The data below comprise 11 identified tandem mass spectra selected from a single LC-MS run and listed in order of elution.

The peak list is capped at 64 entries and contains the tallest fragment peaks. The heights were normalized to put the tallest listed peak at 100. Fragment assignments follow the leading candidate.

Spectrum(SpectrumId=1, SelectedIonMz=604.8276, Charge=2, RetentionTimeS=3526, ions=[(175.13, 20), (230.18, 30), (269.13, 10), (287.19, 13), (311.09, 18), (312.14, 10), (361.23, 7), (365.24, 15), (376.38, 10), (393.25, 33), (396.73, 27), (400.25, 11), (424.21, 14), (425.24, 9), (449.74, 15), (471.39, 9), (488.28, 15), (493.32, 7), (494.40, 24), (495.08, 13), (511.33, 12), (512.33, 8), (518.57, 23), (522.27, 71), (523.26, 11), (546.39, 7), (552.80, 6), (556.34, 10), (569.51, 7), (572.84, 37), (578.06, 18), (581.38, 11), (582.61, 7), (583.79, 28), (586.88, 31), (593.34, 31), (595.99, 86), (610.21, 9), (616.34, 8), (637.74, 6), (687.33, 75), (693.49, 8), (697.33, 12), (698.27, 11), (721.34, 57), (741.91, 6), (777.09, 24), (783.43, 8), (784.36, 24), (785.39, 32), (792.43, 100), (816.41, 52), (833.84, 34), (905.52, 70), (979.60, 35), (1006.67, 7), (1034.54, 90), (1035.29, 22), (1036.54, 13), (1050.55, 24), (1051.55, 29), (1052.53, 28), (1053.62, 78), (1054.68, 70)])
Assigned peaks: 175.13 y1 +R, 488.28 y4 +ALE, 616.34 y5 +Q, 687.33 y6 +A, 816.41 y7 +E, 393.25 b1 +(tmt)-Y, 522.27 b2 +E, 593.34 b3 +A, 721.34 b4 +Q, 792.43 b5 +A, 905.52 b6 +L, 1034.54 b7 +E, 287.19 y2-17, 400.25 y3-17, 365.24 a1, 494.40 a2, 1006.67 a7, 595.99 p-18(2+), 523.26 b2 isotope
Leading candidate: (tmt)-YEAQALER - 0.99

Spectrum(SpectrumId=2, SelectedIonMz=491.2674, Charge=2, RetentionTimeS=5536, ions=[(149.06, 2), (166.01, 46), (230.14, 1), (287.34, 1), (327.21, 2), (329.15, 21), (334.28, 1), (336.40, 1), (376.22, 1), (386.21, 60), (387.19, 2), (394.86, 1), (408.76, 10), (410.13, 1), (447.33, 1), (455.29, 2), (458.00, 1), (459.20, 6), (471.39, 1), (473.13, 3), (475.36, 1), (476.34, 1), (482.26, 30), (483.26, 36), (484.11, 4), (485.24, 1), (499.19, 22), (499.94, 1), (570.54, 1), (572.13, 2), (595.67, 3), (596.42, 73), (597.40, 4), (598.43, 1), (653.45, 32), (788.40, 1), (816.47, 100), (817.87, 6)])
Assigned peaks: 166.01 y1 +M(ox), 329.15 y2 +Y, 386.21 y3 +G, 499.19 y4 +I, 483.26 b3 +(tmt)-GPV, 596.42 b4 +I, 653.45 b5 +G, 816.47 b6 +Y, 482.26 p-18(2+), 387.19 y3 isotope, 484.11 b3 isotope, 597.40 b4 isotope
Leading candidate: (tmt)-GPVIGYM(ox) - 0.99

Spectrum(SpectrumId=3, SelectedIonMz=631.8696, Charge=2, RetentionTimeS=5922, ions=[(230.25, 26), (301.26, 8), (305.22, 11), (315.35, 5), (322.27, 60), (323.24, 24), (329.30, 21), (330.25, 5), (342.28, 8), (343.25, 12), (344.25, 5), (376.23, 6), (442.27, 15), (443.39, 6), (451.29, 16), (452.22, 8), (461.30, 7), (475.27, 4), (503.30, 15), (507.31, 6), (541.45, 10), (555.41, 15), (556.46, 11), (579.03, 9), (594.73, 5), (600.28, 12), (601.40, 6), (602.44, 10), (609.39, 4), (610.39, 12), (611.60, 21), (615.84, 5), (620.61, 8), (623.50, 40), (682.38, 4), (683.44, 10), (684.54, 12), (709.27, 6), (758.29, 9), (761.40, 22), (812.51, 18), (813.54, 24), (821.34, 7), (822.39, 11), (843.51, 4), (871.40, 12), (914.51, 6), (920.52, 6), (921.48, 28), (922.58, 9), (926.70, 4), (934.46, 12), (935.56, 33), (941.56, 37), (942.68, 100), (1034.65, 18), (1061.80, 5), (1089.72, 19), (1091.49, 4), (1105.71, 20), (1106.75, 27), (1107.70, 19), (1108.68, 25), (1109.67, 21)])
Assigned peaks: 322.27 y2 +FR, 451.29 y3 +E, 821.34 y6 +LQE, 934.46 y7 +L, 329.30 b1 +(tmt)-V, 442.27 b2 +L, 555.41 b3 +L, 683.44 b4 +Q, 812.51 b5 +E, 941.56 b6 +E, 305.22 y2-17, 301.26 a1
Leading candidate: (tmt)-VLLQEEFR - 0.99

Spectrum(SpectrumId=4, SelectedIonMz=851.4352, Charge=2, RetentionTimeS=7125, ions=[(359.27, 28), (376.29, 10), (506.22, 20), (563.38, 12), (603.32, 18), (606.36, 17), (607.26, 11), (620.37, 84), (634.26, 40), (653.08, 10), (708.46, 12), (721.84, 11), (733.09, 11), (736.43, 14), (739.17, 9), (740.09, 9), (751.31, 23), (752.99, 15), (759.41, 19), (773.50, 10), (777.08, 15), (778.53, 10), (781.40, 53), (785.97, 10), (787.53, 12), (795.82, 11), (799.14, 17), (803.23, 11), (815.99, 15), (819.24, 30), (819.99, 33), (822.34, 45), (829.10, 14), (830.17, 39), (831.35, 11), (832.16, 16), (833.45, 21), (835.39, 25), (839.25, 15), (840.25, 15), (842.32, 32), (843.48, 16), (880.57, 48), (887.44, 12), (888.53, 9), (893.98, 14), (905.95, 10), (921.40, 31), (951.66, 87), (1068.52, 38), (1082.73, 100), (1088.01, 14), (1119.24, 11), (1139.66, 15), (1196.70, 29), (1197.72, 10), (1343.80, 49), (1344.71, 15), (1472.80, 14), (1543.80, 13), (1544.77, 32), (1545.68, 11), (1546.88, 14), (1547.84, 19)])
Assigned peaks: 620.37 y5, 751.31 y6 +M, 376.29 y6(2+), 822.34 y7 +A, 921.40 y8 +V, 1068.52 y9 +F, 1139.66 y10 +A, 1196.70 y11 +G, 1343.80 y12 +F, 359.27 b1 +(tmt)-E, 506.22 b2 +F, 563.38 b3 +G, 634.26 b4 +A, 781.40 b5 +F, 880.57 b6 +V, 951.66 b7 +A, 1082.73 b8 +M, 603.32 y5-17, 606.36 a4, 842.32 p-18(2+), 1197.72 y11 isotope, 1344.71 y12 isotope
Leading candidate: (tmt)-EFGAFVAMPGYQR - 0.99

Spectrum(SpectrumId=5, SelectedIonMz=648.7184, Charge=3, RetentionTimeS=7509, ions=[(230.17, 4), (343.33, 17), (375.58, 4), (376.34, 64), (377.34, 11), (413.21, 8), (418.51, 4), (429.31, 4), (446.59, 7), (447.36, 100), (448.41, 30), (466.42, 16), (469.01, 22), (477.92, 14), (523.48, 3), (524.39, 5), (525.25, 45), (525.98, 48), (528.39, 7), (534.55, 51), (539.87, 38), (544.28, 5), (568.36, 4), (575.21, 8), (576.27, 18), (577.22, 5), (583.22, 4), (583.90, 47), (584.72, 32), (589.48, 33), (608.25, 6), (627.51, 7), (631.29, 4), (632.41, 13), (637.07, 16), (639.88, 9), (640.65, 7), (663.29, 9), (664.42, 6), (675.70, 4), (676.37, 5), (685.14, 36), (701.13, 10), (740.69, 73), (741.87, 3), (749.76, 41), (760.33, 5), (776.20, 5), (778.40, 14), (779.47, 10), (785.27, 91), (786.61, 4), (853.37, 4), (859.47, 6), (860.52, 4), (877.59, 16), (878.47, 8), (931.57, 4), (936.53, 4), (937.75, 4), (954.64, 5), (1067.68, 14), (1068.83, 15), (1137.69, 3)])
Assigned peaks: 376.34 y1 +K(tmt), 447.36 y2 +A, 576.27 y3 +E, 663.29 y4 +S, 778.40 y5 +D, 877.59 y6 +V, 343.33 b1 +(tmt)-I, 568.36 b3 +PQ, 954.64 b7, 477.92 b7(2+), 1067.68 b8 +I, 534.55 b8(2+), 583.90 b9(2+) +V, 685.14 b11(2+) +DS, 749.76 b12(2+) +E, 785.27 b13(2+) +A, 429.31 y2-18, 859.47 y6-18, 469.01 b7-18(2+), 740.69 b12-18(2+), 632.41 y10(2+) or b10-18(2+), 377.34 y1 isotope, 448.41 y2 isotope, 577.22 y3 isotope, 878.47 y6 isotope
Leading candidate: (tmt)-IPQLTATIVDSEAK(tmt) - 0.99

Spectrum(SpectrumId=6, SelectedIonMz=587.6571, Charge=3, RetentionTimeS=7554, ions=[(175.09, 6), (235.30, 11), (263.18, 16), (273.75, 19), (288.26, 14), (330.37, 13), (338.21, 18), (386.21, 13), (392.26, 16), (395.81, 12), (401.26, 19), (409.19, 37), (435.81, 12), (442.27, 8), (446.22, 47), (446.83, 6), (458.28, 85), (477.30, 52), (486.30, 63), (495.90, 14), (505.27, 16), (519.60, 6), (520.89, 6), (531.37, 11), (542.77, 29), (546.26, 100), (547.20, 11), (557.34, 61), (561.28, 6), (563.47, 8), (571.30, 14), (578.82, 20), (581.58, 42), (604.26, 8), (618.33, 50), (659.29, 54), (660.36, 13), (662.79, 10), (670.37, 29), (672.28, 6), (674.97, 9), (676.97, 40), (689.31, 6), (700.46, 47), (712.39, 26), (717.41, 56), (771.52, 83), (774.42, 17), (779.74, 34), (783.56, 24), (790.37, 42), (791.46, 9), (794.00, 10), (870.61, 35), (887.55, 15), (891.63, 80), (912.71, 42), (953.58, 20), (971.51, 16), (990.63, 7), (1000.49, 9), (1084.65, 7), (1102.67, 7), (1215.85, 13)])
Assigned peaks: 175.09 y1 +R, 338.21 y2 +Y, 409.19 y3 +A, 546.26 y4 +H, 273.75 y4(2+), 659.29 y5 +L, 330.37 y5(2+), 790.37 y6 +M, 395.81 y6(2+), 891.63 y7 +T, 446.22 y7(2+), 990.63 y8 +V, 495.90 y8(2+), 531.37 y9(2+) +A, 442.27 b2 +(tmt)-LV, 571.30 b3 +E, 700.46 b4 +E, 771.52 b5 +A, 870.61 b6 +V, 435.81 b6(2+), 971.51 b7 +T, 486.30 b7(2+), 1102.67 b8 +M, 1215.85 b9 +L, 676.97 b10(2+) +H, 712.39 b11(2+) +A, 794.00 b12(2+) +Y, 953.58 b7-18, 477.30 b7-18(2+), 1084.65 b8-18, 542.77 b8-18(2+), 581.58 p-18(3+), 547.20 y4 isotope, 791.46 y6 isotope
Leading candidate: (tmt)-LVEEAVTMLHAYR - 0.99

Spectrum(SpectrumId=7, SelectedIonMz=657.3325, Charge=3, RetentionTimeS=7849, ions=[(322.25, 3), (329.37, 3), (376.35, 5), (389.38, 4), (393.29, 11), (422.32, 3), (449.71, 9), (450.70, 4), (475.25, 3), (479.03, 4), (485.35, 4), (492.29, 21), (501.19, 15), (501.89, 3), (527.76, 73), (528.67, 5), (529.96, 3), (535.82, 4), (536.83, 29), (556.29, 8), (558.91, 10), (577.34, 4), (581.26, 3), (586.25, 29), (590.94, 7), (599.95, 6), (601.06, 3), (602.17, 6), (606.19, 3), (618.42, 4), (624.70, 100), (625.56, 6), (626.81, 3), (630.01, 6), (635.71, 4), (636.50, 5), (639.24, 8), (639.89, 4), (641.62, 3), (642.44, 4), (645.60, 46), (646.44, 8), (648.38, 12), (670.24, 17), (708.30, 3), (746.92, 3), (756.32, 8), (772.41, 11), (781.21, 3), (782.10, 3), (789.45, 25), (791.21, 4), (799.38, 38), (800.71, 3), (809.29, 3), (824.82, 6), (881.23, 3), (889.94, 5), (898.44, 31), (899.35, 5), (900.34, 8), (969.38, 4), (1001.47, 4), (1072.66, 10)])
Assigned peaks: 322.25 y2 +M(ox)R, 393.29 y3 +A, 556.29 y4 +Y, 670.24 y5 +N, 799.38 y6 +E, 449.71 y7(2+) +V, 969.38 y8 +A, 485.35 y8(2+), 535.82 y9(2+) +T, 599.95 y10(2+) +Q, 772.41 b4, 900.34 b5 +Q, 1001.47 b6 +T, 1072.66 b7 +A, 536.83 b7(2+), 586.25 b8(2+) +V, 789.45 b11(2+) +ENY, 527.76 b7-18(2+), 898.44 y7 or b13(2+)
Leading candidate: (tmt)-WWGLQTAVENYAM(ox)R - 0.99

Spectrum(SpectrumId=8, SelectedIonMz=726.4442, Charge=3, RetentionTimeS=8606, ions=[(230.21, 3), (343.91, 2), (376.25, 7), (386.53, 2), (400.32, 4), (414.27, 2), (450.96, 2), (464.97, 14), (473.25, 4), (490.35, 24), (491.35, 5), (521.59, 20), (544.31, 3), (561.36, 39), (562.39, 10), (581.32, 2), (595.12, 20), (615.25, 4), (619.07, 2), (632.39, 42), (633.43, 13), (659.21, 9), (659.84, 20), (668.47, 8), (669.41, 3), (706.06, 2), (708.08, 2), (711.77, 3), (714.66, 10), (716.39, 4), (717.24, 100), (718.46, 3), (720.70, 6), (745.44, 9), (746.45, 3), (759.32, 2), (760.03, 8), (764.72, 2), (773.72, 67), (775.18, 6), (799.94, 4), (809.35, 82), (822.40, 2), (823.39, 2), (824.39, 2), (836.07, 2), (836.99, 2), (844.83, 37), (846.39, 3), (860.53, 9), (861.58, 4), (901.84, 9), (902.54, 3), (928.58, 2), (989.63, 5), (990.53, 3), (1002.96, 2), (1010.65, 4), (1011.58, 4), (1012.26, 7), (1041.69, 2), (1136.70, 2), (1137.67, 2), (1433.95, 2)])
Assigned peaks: 376.25 y1 +K(tmt), 490.35 y2 +N, 561.36 y3 +A, 632.39 y4 +A, 745.44 y5 +I, 860.53 y6 +D, 989.63 y7 +E, 1136.70 y8 +F, 343.91 b2(2+) +(tmt)-K(tmt)V, 400.32 b3(2+) +I, 928.58 b4 +E, 464.97 b4(2+), 1041.69 b5 +L, 521.59 b5(2+), 595.12 b6(2+) +F, 659.84 b7(2+) +E, 717.24 b8(2+) +D, 773.72 b9(2+) +I, 809.35 b10(2+) +A, 844.83 b11(2+) +A, 901.84 b12(2+) +N, 473.25 y2-17, 544.31 y3-17, 668.47 b2-18, 799.94 b10-18(2+), 491.35 y2 isotope, 562.39 y3 isotope, 633.43 y4 isotope, 861.58 y6 isotope, 990.53 y7 isotope
Leading candidate: (tmt)-K(tmt)VIELFEDIAANK(tmt) - 0.99

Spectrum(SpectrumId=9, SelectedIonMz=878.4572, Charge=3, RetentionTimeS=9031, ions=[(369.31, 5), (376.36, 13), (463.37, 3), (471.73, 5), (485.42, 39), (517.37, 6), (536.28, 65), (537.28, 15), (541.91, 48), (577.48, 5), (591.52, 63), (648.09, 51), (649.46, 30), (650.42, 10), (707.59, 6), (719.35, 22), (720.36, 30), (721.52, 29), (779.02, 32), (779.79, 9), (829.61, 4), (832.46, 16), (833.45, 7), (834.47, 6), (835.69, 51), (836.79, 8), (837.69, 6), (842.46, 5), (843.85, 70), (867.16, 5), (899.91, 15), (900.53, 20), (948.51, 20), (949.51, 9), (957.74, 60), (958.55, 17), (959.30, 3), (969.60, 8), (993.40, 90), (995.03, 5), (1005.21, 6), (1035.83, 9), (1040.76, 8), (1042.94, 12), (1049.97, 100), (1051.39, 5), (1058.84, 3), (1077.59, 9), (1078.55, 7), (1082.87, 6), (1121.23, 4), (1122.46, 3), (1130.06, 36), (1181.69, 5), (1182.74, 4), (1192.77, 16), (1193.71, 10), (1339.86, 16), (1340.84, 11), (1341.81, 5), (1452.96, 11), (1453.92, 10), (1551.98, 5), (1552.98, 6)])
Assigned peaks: 376.36 y1 +K(tmt), 536.28 y2 +C(cam), 649.46 y3 +I, 720.36 y4 +A, 835.69 y5 +D, 948.51 y6 +I, 1077.59 y7 +E, 1192.77 y8 +D, 1339.86 y9 +F, 1452.96 y10 +I, 1551.98 y11 +V, 517.37 b3 +(tmt)-GDD, 719.35 b5 +SD, 832.46 b6 +L, 969.60 b7 +H, 485.42 b7(2+), 541.91 b8(2+) +L, 1181.69 b9 +V, 591.52 b9(2+), 648.09 b10(2+) +I, 779.02 b12(2+) +FD, 843.85 b13(2+) +E, 899.91 b14(2+) +I, 957.74 b15(2+) +D, 993.40 b16(2+) +A, 1049.97 b17(2+) +I, 1040.76 b17-18(2+), 537.28 y2 isotope, 650.42 y3 isotope, 833.45 b6 isotope, 836.79 y5 isotope, 949.51 y6 isotope, 1078.55 y7 isotope, 1182.74 b9 isotope, 1193.71 y8 isotope, 1340.84 y9 isotope, 1453.92 y10 isotope, 1552.98 y11 isotope
Leading candidate: (tmt)-GDDSDLHLVIFDEIDAIC(cam)K(tmt) - 0.99

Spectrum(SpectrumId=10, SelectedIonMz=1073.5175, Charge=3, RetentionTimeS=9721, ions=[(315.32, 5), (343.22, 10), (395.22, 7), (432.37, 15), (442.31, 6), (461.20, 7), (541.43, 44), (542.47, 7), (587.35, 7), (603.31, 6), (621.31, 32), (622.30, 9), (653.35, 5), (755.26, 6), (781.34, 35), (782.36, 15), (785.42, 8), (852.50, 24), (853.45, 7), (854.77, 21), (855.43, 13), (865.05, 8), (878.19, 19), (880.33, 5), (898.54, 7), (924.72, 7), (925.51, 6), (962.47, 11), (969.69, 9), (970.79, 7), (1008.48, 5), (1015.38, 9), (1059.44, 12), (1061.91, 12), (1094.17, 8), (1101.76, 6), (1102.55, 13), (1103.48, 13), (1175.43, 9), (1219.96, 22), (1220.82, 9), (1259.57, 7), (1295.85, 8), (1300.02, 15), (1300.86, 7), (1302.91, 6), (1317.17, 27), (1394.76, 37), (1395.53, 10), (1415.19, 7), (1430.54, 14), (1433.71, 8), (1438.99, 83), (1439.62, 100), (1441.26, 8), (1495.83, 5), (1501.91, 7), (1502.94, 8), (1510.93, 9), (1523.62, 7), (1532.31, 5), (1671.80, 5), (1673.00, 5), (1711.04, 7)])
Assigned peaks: 395.22 y3 +GYR, 621.31 y5 +PE, 781.34 y6 +C(cam), 852.50 y7 +A, 1015.38 y8 +Y, 442.31 b2 +(tmt)-VL, 541.43 b3 +V, 785.42 b5 +PF, 898.54 b6 +L, 969.69 b7 +A, 1501.91 b12, 1059.44 b18(2+), 1219.96 b21(2+) +SYA, 1300.02 b22(2+) +C(cam), 1441.26 b25(2+) +PEG, 603.31 y5-18, 1101.76 a8, 1102.55 y9 or b19(2+), 542.47 b3 isotope, 622.30 y5 isotope, 782.36 y6 isotope, 853.45 y7 isotope, 1502.94 b12 isotope
Leading candidate: (tmt)-VLVPFLAC(cam)GDLSGLDSDQSYAC(cam)PEGYR - 0.99

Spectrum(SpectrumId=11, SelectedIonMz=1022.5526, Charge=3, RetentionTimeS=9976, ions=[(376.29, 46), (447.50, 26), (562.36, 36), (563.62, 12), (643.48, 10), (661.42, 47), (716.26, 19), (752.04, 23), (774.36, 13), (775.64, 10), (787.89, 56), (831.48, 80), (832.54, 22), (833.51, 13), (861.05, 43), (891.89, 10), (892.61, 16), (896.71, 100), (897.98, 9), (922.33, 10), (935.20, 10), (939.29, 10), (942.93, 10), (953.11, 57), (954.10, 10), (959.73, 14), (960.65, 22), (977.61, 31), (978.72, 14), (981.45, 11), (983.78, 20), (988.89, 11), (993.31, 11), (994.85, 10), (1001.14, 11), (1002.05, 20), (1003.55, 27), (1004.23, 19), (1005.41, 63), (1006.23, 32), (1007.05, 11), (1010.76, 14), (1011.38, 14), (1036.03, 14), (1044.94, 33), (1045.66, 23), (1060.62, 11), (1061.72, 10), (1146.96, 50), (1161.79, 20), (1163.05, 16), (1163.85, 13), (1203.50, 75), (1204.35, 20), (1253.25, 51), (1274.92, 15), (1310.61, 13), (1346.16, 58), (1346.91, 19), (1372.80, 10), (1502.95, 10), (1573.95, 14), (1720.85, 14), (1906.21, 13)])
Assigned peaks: 376.29 y1 +K(tmt), 562.36 y3 +DA, 661.42 y4 +V, 774.36 y5 +I, 831.48 y6 +G, 959.73 y7 +Q, 1060.62 y8 +T, 1161.79 y9 +T, 892.61 b6, 1005.41 b7 +L, 752.04 b12(2+), 1573.95 b13 +A, 787.89 b13(2+), 1720.85 b14 +F, 861.05 b14(2+), 896.71 b15(2+) +A, 953.11 b16(2+) +I, 1003.55 b17(2+) +T, 1146.96 b20(2+) +TQG, 1203.50 b21(2+) +I, 1310.61 b23(2+) +VD, 1346.16 b24(2+) +A, 643.48 y4-18, 1044.94 b18-18(2+), 832.54 y6 isotope, 1006.23 b7 isotope
Leading candidate: (tmt)-IYDSPSLPEAEAAFAITTQGIVDAK(tmt) - 0.99

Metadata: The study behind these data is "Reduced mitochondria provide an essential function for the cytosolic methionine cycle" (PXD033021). Species sampled: Paratrimastix pyriformis. Recorded for this sample: material: cells; tmt channels: differential centrifugation subcellular fractions (LOPIT). Digestion enzyme: trypsin. Spectra were recorded on Orbitrap Fusion using CID fragmentation. Fragments were measured at unit resolution, so match them within 0.5 m/z.